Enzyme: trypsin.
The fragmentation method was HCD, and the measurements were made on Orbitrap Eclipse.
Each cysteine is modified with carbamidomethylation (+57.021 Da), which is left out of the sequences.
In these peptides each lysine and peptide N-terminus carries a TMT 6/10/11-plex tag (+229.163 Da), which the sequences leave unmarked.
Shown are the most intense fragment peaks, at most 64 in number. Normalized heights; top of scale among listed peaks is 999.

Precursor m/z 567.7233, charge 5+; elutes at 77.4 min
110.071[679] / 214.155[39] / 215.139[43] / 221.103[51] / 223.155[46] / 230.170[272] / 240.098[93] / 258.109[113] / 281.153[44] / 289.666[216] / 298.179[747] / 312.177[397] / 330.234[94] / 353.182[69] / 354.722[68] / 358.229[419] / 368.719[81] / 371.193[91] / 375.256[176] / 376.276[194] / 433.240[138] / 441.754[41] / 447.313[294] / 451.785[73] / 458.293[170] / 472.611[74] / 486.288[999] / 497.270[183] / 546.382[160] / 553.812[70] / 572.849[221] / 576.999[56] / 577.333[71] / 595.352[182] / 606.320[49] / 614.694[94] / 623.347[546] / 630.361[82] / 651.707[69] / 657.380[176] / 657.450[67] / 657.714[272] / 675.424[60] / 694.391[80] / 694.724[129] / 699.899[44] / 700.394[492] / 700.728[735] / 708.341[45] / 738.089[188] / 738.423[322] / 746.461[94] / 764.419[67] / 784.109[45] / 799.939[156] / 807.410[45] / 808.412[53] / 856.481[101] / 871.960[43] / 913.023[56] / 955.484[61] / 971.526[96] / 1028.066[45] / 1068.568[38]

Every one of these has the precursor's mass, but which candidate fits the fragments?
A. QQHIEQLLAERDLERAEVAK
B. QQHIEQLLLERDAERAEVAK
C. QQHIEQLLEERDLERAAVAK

Pick A, QQHIEQLLAERDLERAEVAK. Looking at matched b and y ions, we get 22 for A, 19 for B and 16 for C.

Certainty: 99%
Fragment annotation:
b_2: 486.288
y_16+++ isotope: 700.728
imm H: 110.071
b_3: 623.347
y_16+++: 700.394
b_1: 358.229
b_3++: 312.177
y_17+++ isotope: 738.423
y_2: 447.313
cleaved tag: 230.170
y_15+++ isotope: 657.714
y_8++: 572.849
y_1: 376.276
y_17+++: 738.089
b_6++: 497.270
a_3: 595.352
y_15+++: 657.380
a_2: 458.293
y_3: 546.382
y_12-NH3++: 799.939
b_5++: 433.240
internal EQ: 258.109
y_13-NH3++: 856.481
y_5: 746.461
y_14+++: 614.694
a_1: 330.234
internal EQ-H2O: 240.098
internal IEQ: 371.193
y_9++: 630.361
b_4++: 368.719
y_10+++: 472.611
y_6++: 451.785
y_13+++ isotope: 577.333
b_7++: 553.812
internal IEQ-H2O: 353.182
y_11-NH3++: 764.419
y_4: 675.424
y_13+++: 576.999
y_14-NH3++: 913.023
b_3-NH3: 606.320
y_10-NH3++: 699.899